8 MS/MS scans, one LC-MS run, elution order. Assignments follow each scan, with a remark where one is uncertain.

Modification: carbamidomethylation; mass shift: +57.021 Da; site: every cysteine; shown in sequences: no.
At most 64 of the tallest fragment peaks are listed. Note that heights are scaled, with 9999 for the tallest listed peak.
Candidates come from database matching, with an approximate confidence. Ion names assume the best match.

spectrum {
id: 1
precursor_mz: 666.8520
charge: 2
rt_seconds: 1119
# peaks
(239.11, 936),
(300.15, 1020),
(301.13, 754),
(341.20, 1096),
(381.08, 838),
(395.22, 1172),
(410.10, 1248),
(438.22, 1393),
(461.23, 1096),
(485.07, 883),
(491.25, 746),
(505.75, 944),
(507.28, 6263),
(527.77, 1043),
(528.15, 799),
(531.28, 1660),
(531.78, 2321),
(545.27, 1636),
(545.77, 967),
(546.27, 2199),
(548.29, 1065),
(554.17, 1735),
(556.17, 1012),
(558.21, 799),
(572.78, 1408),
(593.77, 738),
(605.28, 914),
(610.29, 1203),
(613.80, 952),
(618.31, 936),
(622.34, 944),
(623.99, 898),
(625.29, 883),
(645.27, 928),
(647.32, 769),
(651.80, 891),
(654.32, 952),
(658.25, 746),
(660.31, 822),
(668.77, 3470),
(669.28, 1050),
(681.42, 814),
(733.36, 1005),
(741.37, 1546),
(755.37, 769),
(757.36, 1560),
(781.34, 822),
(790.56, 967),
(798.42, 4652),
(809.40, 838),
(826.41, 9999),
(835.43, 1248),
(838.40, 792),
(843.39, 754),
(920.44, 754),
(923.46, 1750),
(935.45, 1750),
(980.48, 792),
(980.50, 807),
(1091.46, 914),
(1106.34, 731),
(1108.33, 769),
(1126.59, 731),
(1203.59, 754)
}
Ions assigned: none
Rank 1: none found
Neutral mass: 1331.689 Da

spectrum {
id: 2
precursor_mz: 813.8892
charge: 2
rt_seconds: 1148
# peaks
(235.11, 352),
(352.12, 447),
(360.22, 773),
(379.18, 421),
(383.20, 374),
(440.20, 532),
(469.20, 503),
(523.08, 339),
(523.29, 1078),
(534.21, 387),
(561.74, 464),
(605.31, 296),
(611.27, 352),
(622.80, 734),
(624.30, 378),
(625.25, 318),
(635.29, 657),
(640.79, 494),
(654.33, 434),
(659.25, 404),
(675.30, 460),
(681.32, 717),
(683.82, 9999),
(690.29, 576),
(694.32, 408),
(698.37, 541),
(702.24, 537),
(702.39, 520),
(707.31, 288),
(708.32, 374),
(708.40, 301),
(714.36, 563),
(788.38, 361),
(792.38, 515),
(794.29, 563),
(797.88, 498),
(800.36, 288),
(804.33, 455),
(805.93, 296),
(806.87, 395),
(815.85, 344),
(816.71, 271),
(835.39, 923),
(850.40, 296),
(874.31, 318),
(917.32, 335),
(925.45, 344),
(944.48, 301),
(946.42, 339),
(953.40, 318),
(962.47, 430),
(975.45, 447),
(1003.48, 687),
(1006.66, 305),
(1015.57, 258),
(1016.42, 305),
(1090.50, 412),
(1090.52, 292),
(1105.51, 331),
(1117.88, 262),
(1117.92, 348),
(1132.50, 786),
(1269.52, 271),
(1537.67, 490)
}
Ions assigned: y13++ (683.82), y4 (523.29), b8 (835.39), y11 (1132.50), y3 (360.22), b6 (681.32), y10 (1003.48), y12++ (635.29), y7 (792.38), y13-NH3++ (675.30), b5 (624.30), int(PH) (235.11)
Rank 1: FIPHEGPGPGDYNVK [85%]
Modified residues: none; Formula: C75H107N19O22; Monoisotopic mass: 1625.7838 Da; Intensity explained: 46%; Cleavages seen: 8 of 14; Neutral mass: 1625.764 Da; Termini: one end was not made by the enzyme

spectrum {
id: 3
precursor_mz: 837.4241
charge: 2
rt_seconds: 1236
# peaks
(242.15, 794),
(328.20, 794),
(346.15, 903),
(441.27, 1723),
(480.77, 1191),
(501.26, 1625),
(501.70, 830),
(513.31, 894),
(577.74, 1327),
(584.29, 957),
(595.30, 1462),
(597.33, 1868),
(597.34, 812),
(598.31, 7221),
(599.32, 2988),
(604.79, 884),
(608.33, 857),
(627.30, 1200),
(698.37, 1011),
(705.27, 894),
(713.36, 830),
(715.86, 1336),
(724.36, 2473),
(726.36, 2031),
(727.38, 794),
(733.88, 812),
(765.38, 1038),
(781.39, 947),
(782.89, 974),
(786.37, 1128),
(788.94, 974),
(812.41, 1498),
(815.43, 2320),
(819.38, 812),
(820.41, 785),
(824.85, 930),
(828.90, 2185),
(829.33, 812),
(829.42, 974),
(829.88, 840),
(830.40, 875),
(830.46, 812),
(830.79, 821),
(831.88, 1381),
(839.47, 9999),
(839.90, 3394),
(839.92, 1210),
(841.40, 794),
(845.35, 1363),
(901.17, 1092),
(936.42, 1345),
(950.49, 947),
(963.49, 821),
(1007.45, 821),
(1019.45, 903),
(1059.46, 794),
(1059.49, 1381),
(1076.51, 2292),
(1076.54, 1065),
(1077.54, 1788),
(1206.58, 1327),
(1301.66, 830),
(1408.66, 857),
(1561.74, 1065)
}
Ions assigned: y5 (598.31), parent-NH3++ (828.90), y6 (726.36), y9 (1077.54), y4 (501.26), b9 (1076.54), y11-NH3 (1301.66), b5 (597.34), a3 (328.20)
Rank 1: LNQLQDVHQPPQEK [40%]
Neutral mass: 1672.834 Da

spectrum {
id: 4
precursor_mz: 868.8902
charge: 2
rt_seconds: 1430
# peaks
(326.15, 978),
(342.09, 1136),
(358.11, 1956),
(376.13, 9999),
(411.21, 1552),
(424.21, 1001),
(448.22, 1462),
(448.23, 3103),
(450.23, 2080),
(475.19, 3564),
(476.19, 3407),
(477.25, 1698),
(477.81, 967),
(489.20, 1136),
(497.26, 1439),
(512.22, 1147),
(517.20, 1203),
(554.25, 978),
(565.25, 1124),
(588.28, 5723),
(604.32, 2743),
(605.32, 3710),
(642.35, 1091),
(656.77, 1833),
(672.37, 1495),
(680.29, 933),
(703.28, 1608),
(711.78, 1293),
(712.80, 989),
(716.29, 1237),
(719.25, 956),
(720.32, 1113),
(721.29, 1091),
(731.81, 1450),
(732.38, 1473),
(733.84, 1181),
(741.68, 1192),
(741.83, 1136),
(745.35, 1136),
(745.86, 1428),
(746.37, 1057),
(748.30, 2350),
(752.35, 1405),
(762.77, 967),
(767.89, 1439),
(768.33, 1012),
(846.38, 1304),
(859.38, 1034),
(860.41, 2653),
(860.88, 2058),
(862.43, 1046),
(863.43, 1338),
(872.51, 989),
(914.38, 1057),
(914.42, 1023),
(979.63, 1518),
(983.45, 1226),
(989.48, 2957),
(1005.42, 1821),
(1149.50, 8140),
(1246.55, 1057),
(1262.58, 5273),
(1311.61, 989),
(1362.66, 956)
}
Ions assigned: b3 (376.13), y9 (1149.50), b5 (588.28), y10 (1262.58), b4 (475.19), y3 (448.23), y8 (989.48), y5 (604.32), b6 (748.30), b3-H2O (358.11), b8 (1005.42), y6 (732.38), y12++ (745.35)
Rank 1: CSQVLCQEQGVCIR [99%]
Modified residues: only the fixed ones; Formula: C68H117N23O24S3; Monoisotopic mass: 1735.7804 Da; Intensity explained: 42%; Cleavages seen: 8 of 13; Neutral mass: 1735.766 Da; Termini: one end was not made by the enzyme

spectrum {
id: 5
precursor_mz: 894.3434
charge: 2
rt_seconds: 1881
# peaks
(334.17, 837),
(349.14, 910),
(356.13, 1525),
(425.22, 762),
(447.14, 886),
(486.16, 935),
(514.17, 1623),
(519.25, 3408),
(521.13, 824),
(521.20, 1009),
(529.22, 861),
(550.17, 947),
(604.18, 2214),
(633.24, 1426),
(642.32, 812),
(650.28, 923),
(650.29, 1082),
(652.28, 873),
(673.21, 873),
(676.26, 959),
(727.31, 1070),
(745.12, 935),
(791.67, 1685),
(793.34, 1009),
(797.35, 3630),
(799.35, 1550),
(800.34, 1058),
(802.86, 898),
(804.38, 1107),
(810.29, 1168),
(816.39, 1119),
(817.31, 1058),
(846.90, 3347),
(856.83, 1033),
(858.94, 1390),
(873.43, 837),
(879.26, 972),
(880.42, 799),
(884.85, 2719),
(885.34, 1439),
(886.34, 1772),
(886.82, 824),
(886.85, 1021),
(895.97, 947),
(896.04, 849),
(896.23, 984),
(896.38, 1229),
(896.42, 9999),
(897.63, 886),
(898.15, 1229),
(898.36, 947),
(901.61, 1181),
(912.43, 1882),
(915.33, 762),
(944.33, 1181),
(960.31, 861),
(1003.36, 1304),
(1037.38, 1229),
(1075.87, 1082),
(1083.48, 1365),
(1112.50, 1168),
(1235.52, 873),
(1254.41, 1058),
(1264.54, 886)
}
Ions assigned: y6 (797.35), y4 (519.25), b5 (604.18), parent-H2O++ (885.34), y5 (650.29), y12++ (817.31), y13-H2O++ (856.83)
Rank 1: GPCCENCLFMSQER [80%]
Neutral mass: 1786.672 Da

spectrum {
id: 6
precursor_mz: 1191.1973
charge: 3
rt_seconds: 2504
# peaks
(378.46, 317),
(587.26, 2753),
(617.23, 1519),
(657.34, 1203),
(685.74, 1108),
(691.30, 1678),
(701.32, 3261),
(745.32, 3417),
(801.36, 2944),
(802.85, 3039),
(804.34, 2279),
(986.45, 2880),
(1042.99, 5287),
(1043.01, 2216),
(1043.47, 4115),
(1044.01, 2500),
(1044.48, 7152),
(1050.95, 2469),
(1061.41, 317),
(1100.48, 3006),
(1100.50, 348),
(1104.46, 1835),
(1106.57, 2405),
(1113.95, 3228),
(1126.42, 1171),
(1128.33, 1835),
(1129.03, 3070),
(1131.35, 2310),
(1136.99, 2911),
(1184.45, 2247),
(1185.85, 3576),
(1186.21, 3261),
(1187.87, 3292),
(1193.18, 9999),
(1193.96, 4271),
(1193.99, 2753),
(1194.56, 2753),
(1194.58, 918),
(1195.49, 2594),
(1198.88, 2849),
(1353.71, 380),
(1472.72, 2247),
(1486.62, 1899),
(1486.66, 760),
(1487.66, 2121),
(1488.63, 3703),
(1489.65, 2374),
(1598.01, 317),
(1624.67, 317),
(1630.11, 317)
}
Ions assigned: b18++ (1042.99), b17++ (986.45), b5 (587.26), y7 (804.34), y13 (1486.62)
Rank 1: DKDIDPSCQSLLVDEQQIPAEQQENPSGNCR with an M+1 precursor [35%]
Neutral mass: 3570.570 Da (M+1 peak)

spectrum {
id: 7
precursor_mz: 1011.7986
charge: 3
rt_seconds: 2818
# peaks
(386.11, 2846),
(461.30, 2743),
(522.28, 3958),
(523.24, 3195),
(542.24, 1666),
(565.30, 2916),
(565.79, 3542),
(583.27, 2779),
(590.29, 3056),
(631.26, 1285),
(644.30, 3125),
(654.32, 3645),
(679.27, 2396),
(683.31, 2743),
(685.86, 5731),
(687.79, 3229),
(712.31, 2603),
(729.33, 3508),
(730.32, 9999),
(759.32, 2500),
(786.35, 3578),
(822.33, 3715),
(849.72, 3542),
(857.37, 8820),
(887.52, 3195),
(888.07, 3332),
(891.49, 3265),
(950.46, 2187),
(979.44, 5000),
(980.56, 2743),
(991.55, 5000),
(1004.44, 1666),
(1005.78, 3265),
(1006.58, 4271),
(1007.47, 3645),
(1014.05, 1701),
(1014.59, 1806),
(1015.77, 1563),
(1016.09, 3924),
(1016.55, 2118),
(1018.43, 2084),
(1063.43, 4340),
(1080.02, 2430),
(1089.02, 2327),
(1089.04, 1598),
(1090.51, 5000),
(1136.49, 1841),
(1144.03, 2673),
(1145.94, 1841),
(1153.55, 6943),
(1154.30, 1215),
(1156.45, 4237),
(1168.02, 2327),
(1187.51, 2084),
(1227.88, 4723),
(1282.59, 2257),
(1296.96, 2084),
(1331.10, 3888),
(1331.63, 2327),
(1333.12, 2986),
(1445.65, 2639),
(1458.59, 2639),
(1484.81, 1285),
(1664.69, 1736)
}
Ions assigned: b9 (857.37), y14++ (685.86), y27++ (1331.10), b8 (786.35), b7 (729.33), parent-H2O+++ (1005.78), y11++ (565.30), y24-H2O++ (1144.03), y22-H2O++ (1080.02), y22++ (1089.02), y26++ (1282.59), y19++ (950.46), b13-H2O (1187.51), int(PCVGAG) (542.24)
Rank 1: VGDTPCVGAGGYADN[+0.9840]DIGAISTTGHGESILK [70%]
Neutral mass: 3032.374 Da

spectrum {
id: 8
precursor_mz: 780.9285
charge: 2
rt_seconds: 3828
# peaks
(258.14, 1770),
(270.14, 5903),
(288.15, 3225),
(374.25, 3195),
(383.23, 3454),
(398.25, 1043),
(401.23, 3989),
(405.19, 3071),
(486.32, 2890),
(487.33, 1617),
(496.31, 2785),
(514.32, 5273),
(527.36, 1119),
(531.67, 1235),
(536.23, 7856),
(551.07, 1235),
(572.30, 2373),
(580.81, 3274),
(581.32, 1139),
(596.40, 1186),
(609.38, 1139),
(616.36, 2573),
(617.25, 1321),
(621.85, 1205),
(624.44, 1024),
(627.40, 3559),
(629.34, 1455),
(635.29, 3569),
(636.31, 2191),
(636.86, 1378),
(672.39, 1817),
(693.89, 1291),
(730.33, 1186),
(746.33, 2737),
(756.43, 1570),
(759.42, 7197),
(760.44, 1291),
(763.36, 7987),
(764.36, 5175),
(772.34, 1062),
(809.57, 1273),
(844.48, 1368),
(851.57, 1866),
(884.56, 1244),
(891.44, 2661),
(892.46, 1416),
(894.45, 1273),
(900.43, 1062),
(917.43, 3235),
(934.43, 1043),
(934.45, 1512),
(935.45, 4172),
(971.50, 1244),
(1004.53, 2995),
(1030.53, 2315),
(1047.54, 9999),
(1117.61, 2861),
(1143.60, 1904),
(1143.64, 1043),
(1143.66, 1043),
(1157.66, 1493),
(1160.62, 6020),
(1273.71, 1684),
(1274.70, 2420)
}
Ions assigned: y8 (1047.54), y6 (763.36), y4 (536.23), y9 (1160.62), b3-H2O (270.14), b5 (514.32), b4 (401.23), y5 (635.29), b6 (627.40), b4-H2O (383.23), y7-NH3 (917.43), b3 (288.15), y3 (405.19), b5-H2O (496.31), y6-NH3 (746.33), y9-NH3++ (572.30), y9-NH3 (1143.60), y2-H2O (258.14), y10 (1273.71), y7 (934.45), y11++ (693.89)
Rank 1: SSLIILK[+43.0058]QVMEEK [90%]
Modified residues: carbamylation on K7; Formula: C68H121N17O22S; Monoisotopic mass: 1559.8593 Da; Intensity explained: 50%; Cleavages seen: 9 of 12; Neutral mass: 1559.842 Da

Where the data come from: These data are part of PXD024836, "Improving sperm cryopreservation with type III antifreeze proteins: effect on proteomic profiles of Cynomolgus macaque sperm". Sample conditions: organism: Macaca fascicularis; material: sperm. Proteolysis: trypsin. Spectra from timsTOF Pro.